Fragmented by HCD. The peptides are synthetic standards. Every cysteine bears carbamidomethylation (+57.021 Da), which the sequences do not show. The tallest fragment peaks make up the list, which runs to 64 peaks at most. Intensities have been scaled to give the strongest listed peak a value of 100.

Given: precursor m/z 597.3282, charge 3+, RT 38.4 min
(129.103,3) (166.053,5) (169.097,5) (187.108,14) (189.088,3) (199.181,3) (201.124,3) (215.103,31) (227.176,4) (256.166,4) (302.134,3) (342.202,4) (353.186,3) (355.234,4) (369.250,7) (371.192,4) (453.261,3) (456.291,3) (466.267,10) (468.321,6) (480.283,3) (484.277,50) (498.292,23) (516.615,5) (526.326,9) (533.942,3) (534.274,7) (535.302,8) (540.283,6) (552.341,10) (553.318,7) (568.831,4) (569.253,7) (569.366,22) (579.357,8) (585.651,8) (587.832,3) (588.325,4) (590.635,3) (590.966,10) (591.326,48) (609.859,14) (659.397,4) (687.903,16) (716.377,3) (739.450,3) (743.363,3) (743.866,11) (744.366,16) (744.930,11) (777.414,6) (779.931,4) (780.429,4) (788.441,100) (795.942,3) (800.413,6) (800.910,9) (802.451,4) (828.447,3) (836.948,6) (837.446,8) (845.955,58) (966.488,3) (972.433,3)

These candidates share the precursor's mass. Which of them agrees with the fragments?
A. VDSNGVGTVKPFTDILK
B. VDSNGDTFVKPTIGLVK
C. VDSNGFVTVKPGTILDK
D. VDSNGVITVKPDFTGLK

(D)
Matched b and y fragment ions: 8 for A, 7 for B, 7 for C and 11 for D.

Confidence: very high
Marked peaks:
777.414,y7
453.261,y8^2+
553.318,y10^2+
609.859,y11^2+
659.397,y12^2+
687.903,y13^2+
744.930,y14^2+
788.441,y15^2+
845.955,y16^2+
215.103,b2
302.134,b3
129.103,y1-H2O
201.124,y4-NH3^2+
779.931,y15-NH3^2+
836.948,y16-H2O^2+
837.446,y16-NH3^2+
187.108,a2
591.326,p-H2O^3+
780.429,y15-NH3^2+ 13C